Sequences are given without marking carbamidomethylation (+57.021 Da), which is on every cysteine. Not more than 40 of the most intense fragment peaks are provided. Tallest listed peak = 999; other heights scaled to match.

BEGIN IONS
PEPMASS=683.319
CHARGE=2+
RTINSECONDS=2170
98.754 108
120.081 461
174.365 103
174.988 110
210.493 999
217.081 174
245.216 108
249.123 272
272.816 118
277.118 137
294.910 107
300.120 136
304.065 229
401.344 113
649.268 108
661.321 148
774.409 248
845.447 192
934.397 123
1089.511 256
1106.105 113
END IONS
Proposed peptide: FEEDALNDSAVR [0.90]
Modified residues: none
Chemical formula: C57H88N16O23
Cleavages seen: 4 of 11
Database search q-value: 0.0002
Protein: Kelch repeat protein, putative (TGME49_286240, S8FBJ8)
Organism: Toxoplasma gondii
What each peak is:
120.081	F immonium
249.123	a2
1089.511	y10
774.409	y7
845.447	y8
661.321	y6
277.118	b2

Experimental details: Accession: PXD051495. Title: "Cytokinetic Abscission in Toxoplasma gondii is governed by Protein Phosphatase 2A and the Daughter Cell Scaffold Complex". The sample under study is from Toxoplasma gondii. The proteins underwent trypsin digestion. The data come from Q Exactive HF.